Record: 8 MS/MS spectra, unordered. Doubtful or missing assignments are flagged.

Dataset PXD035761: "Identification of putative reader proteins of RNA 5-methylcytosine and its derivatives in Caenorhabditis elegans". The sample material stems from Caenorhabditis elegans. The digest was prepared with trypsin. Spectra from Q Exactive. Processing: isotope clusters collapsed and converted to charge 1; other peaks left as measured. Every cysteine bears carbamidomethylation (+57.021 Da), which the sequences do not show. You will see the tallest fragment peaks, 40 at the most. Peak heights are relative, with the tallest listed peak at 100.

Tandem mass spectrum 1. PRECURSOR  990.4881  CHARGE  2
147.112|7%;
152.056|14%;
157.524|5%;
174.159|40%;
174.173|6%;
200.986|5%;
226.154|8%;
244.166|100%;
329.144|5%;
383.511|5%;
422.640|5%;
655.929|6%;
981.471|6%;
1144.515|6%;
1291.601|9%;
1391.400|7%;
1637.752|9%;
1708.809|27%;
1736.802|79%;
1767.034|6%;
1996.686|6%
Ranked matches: {"Q(-17.03)QVEDRLEYFTSGTVPK": 0.20, "QQ(-17.03)VEDRLEYFTSGTVPK": 0.20}
Labelled peaks (first sequence): y1 (147.11), y2-H2O (226.15), y2 (244.17), b8 (981.47), b9 (1144.52), b10 (1291.60), b14 (1637.75), a15 (1708.81), b15 (1736.80)

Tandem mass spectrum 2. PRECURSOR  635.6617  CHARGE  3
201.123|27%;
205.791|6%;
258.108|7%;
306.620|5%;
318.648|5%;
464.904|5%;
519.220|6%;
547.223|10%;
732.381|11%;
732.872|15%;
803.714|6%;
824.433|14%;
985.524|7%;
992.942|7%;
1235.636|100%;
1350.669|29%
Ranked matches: {"AGEALIN(+0.98)SREIIEFGER": 0.85}
Monoisotopic mass: 1903.9640 Da | Error: -0.4 ppm | Intensity explained: 62% | From protein: DUF1014-domain-containing protein (CELE_Y41D4B.11, Q95Y11) | Residues: 249-265
Labelled peaks: b3 (258.11), y12++ (732.38), y14++ (824.43), y10 (1235.64), y11 (1350.67)

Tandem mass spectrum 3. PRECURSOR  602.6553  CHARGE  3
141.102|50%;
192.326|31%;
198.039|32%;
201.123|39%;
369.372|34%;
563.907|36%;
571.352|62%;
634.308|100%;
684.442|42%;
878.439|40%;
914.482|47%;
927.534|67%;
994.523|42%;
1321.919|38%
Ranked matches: {"RTTVIINELMGDDLSK via the M+1 peak": 0.90}
Monoisotopic mass: 1803.9400 Da | Intensity explained: 53% | From protein: Protein PAT1 homolog 1 (patr-1, Q20374) | Residues: 651-666
Labelled peaks: TV internal (201.12), b5 (571.35), y6 (634.31), b6 (684.44), y8 (878.44), b8 (927.53)

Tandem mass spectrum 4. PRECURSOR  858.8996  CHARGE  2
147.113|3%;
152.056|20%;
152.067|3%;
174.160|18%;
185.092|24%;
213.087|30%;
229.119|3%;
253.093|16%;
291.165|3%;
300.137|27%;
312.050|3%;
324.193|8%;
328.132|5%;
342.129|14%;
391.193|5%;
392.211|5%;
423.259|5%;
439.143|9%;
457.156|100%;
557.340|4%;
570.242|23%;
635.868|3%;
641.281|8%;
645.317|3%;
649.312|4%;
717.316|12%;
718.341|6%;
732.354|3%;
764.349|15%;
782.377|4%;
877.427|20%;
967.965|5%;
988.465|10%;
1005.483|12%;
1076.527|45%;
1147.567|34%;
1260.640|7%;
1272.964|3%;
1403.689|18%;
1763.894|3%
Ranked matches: {"(+26.02)-DAEDLAAQLDQETSGK": 0.85}
Monoisotopic mass: 1715.7850 Da | Error: -0.2 ppm | Intensity explained: 68% | From protein: Myosin-4 (unc-54, P02566) | Residues: 1236-1251
Labelled peaks: y1 (147.11), a2 (185.09), b2 (213.09), DL internal (229.12), y3 (291.17), b3 (342.13), y4 (392.21), b4-H2O (439.14), b4 (457.16), b5 (570.24), b6 (641.28), y6 (649.31), y7 (764.35), y8 (877.43), y9-NH3 (988.47), y9 (1005.48), y10 (1076.53), y11 (1147.57), y12 (1260.64)

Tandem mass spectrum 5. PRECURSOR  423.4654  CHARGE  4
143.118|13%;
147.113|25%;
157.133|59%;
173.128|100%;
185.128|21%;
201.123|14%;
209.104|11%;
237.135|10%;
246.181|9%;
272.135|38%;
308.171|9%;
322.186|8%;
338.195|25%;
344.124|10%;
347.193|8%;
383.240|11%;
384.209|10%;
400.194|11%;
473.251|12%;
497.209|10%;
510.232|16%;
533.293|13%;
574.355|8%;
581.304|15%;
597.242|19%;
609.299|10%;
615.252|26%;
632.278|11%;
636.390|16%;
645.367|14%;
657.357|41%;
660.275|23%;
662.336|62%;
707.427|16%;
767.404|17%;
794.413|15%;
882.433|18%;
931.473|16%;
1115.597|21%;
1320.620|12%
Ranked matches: {"TVAVHSDVDSN(-17.03)SLHVK": 0.35}
Labelled peaks: y1 (147.11), a2 (173.13), b2 (201.12), y2 (246.18), AVH internal (308.17), y3 (383.24), y7++ (384.21), y7 (767.40), y8 (882.43), y12 (1320.62)

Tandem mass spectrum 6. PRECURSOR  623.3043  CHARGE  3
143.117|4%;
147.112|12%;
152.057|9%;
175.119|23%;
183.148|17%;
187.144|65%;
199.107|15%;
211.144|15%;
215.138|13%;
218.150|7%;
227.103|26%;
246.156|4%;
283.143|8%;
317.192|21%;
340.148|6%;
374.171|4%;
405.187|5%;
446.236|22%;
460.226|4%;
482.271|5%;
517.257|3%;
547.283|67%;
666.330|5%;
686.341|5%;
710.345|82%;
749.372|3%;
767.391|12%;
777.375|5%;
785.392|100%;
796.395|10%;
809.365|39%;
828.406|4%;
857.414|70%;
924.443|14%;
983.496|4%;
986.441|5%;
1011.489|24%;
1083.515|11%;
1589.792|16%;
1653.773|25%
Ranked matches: {"TW(+15.99)RPLDPEFYTEAAR": 0.70}
Labelled peaks: y1 (175.12), PL-CO internal (183.15), PE-CO internal (199.11), PL internal (211.14), PE internal (227.10), y2 (246.16), y3 (317.19), PEF internal (374.17), y4 (446.24), b3 (460.23), RPLD internal (482.27), y5 (547.28), y6 (710.35), b6 (785.39), y7 (857.41), a8 (983.50), b8 (1011.49), y9 (1083.52)

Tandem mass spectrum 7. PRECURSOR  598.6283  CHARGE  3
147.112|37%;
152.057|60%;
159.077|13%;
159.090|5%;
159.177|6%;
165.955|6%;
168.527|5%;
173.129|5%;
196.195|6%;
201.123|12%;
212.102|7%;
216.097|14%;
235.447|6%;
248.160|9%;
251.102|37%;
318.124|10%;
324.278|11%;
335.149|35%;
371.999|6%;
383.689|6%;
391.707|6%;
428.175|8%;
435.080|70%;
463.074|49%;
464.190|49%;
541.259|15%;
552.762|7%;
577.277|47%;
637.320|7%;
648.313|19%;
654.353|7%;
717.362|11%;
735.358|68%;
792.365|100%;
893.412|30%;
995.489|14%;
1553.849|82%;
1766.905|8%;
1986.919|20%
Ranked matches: {"LSQETIQTTGSAIQ(+0.98)CR": 0.99}
Monoisotopic mass: 1792.8625 Da | Error: +0.3 ppm | Intensity explained: 39% | From protein: Pyruvate carboxylase 1 (pyc-1, O17732) | Residues: 357-372
Labelled peaks: TG internal (159.08), a2 (173.13), b2 (201.12), SQ internal (216.10), y2-NH3 (318.12), y2 (335.15), y3 (464.19), b5-H2O (541.26), y10-H2O++ (552.76), y4 (577.28), y5 (648.31), y7 (792.37), y8 (893.41)

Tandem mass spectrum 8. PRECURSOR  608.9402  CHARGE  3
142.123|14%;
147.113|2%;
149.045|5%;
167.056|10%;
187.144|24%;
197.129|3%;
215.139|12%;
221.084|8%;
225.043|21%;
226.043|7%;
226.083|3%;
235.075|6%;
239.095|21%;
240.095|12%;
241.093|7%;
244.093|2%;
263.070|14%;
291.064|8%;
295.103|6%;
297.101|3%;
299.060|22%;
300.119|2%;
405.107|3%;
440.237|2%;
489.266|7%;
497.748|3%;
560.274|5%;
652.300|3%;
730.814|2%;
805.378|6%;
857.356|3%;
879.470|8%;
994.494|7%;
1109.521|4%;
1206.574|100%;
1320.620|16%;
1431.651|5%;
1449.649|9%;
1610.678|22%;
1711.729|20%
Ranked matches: {"ITCEN(+0.98)PDDSFRPSTGK": 0.40}
Labelled peaks: y1 (147.11), a2 (187.14), b2-H2O (197.13), b2 (215.14), CEN(+0.98) internal (405.11), y8++ (440.24), y5 (489.27), y9++ (497.75), y12-H2O++ (652.30), y8 (879.47), y9 (994.49), y10 (1109.52), y11 (1206.57), y14 (1610.68), y15 (1711.73)